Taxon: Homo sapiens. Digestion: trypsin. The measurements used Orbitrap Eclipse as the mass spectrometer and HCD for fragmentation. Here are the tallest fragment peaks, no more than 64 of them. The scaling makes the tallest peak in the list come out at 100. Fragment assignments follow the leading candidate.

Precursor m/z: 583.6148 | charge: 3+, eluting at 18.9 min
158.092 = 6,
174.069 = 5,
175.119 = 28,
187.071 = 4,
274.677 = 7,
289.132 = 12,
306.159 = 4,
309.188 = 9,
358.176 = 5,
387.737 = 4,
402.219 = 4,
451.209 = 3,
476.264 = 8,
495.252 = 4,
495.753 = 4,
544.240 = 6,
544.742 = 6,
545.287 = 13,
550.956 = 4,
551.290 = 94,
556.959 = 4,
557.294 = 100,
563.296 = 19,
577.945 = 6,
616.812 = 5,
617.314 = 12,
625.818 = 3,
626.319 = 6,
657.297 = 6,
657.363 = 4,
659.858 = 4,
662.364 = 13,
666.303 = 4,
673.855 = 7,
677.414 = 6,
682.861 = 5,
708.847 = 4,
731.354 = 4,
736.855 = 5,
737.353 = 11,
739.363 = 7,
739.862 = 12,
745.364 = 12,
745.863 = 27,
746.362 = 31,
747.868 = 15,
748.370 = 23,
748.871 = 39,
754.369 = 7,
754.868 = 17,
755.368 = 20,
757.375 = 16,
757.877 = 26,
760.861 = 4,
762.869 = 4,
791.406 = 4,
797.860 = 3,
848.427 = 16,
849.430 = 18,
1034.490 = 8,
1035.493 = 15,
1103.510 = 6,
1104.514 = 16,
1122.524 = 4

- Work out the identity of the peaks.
  158.092 (y1-17), 175.119 (y1), 274.677 (b2^2), 289.132 (y2-17), 306.159 (y2), 309.188 (b3-98^2), 358.176 (b3^2), 402.219 (y3-17), 451.209 (b5^2), 476.264 (y4), 495.252 (b7-98^2), 495.753 (b7-98^2 iso1), 544.240 (b7^2), 544.742 (b7^2 iso1), 545.287 (y5-18), 550.956 (prec-98^3), 563.296 (y5), 616.812 (b10-98^2), 662.364 (y6), 791.406 (y7), 848.427 (y8), 1034.490 (y10), 1103.510 (y11-98)

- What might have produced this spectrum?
  1. (+304.21)-SRS(+79.97)GEGEVSGLMR (95%)

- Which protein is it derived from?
  Transcription intermediary factor 1-beta (TRIM28, Q13263), residues 471 to 483.

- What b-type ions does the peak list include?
  b2, b3, b5 and b7.

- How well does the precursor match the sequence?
  By calculation the m/z is 583.6156, which means an error of -1.3 ppm.